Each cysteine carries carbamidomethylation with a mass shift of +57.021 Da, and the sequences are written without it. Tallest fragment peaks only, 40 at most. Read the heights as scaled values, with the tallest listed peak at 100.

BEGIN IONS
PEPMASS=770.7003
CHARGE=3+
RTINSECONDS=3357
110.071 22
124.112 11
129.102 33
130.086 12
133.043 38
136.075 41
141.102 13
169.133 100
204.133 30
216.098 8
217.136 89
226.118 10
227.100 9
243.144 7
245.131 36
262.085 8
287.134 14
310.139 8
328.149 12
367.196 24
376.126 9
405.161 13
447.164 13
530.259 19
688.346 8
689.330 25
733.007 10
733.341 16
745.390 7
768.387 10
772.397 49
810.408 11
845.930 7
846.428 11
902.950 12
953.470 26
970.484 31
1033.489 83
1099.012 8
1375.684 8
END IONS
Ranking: unknown
Neutral mass: 2309.079 Da

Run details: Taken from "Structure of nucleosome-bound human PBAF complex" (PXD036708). Material from Homo sapiens was analysed. Experimental condition: strain: Expi293F; material: purified recombinant PBAF complex bound to acetylated nucleosome; treatment: DSS cross-linking with ADP-BeF3. Protease for the digest: trypsin. Peptides were fragmented with HCD and the spectra were recorded on Q Exactive.